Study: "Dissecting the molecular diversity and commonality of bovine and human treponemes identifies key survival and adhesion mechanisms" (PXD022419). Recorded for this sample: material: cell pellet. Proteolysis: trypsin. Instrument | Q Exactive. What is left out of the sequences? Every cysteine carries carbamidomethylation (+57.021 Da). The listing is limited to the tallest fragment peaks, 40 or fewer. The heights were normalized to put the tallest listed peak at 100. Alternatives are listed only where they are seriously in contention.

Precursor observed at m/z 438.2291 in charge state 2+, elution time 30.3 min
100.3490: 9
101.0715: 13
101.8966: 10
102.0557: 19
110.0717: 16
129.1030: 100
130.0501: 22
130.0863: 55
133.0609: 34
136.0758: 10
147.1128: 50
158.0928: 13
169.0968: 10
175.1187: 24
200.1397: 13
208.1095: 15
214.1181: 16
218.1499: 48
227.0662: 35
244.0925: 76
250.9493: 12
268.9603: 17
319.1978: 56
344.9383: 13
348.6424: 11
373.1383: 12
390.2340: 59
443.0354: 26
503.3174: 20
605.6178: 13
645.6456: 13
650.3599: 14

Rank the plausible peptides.
(ac)-SDQLATAK
P(correct): 99%

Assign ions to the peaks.
147.1128  y1+
218.1499  y2+
319.1978  y3+
390.2340  y4+
503.3174  y5+
130.0501  b1+
373.1383  b3+
129.1030  y1-H2O+
130.0863  y1-NH3+
200.1397  y2-H2O+
227.0662  b2-H2O+
102.0557  a1+
244.0925  internal DQ
101.0715  imm. Q

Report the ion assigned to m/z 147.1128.
The peak at m/z 147.1128 is the ion y1+, which here means the last residue (K), charge 1+.

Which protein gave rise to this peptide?
Uncharacterized protein (HMPREF9195_01868, A0AA87NLK1, Treponema medium), residues 2 to 9.

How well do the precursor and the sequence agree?
Referenced to the computed m/z of 438.2271, the error is +4.6 ppm.